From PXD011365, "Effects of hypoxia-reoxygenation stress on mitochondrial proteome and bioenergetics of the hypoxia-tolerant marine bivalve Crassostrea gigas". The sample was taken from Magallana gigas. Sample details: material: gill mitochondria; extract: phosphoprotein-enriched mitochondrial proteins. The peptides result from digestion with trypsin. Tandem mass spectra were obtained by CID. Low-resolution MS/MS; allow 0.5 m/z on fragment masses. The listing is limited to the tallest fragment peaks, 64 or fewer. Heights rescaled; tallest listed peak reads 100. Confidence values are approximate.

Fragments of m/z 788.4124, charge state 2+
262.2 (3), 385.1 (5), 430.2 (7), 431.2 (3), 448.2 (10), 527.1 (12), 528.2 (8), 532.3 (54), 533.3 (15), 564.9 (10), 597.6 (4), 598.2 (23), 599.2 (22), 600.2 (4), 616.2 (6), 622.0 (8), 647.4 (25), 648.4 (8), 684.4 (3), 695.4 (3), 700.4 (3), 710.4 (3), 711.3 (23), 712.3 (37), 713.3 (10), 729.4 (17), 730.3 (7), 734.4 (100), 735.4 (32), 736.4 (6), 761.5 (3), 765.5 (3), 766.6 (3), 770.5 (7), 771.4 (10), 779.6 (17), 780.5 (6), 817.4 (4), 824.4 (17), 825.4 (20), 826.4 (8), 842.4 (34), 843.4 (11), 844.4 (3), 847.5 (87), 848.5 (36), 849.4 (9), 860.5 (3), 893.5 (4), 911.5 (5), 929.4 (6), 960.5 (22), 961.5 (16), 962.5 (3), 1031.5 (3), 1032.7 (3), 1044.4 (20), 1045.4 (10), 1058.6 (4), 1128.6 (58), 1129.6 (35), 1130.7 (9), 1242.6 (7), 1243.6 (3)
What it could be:
1. EGFNPALISDPLFR 0.99
Chemical formula: C73H110N18O21 | Theoretical neutral mass: 1574.8093 Da | Precursor error: +0.6 ppm | Matched intensity: 85% | Bond coverage: 9 of 13 | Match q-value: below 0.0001
Assignments: [(532.3, "y4"), (647.4, "y5"), (734.4, "y6"), (847.5, "y7"), (960.5, "y8"), (1031.5, "y9"), (1128.6, "y10"), (564.9, "y10^2"), (1242.6, "y11"), (622.0, "y11^2"), (695.4, "y12^2"), (448.2, "b4"), (616.2, "b6"), (729.4, "b7"), (842.4, "b8"), (929.4, "b9"), (1044.4, "b10"), (430.2, "b4-H2O"), (527.1, "b5-H2O"), (598.2, "b6-H2O"), (711.3, "b7-H2O"), (712.3, "b7-NH3"), (824.4, "b8-H2O"), (825.4, "b8-NH3"), (911.5, "b9-H2O"), (779.6, "p-H2O^2"), (533.3, "y4 M+1"), (648.4, "y5 M+1"), (713.3, "b7-NH3 M+1"), (730.3, "b7 M+1"), (735.4, "y6 M+1"), (826.4, "b8-NH3 M+1"), (843.4, "b8 M+1"), (848.5, "y7 M+1"), (961.5, "y8 M+1"), (1045.4, "b10 M+1"), (1129.6, "y10 M+1"), (1243.6, "y11 M+1")]